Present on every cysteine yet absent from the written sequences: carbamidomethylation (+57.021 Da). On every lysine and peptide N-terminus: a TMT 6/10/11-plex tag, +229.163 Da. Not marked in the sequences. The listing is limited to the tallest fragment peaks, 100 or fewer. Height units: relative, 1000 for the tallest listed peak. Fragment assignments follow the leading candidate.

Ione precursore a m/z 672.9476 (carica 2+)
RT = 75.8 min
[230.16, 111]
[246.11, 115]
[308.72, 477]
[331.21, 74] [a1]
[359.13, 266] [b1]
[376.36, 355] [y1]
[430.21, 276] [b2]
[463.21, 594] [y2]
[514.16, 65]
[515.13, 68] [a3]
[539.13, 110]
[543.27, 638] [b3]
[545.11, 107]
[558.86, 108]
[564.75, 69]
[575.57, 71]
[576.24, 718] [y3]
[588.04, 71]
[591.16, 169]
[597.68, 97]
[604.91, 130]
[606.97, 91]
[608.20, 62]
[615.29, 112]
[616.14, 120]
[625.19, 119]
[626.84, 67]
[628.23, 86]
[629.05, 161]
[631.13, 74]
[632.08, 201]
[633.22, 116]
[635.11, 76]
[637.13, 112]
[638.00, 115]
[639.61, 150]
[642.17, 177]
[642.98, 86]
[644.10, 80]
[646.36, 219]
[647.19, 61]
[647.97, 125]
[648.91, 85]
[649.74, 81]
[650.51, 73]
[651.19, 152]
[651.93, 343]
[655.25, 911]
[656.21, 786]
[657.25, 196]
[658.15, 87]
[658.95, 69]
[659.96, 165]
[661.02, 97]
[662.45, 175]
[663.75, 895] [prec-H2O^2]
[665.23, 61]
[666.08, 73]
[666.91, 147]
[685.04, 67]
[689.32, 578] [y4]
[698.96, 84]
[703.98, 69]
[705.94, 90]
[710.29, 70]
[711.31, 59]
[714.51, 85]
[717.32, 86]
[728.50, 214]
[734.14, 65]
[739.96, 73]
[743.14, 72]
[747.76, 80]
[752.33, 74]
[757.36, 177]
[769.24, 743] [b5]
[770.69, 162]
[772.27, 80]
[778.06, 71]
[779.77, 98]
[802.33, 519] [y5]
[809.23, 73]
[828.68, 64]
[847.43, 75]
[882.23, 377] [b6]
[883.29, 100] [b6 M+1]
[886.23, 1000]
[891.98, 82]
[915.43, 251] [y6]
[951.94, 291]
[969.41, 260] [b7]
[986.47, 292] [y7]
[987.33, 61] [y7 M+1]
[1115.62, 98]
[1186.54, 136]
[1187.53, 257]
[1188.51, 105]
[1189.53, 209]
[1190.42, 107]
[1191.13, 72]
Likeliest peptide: EALLILSK
ID confidence: almost certain
Not ruled out: none close
PTMs: only the fixed ones
Formula: C57[13C]8H115N11[15N]2O16
Theoretical neutral mass: 1343.8794 Da
Organism: Mus musculus
Measured neutral mass: 1343.881 Da

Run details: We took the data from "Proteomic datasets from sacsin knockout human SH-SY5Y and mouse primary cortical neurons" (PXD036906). The sample is from Mus musculus. Proteolysis was carried out with trypsin. Fragmented using CID. Expect fragment mass errors of up to 0.5 m/z.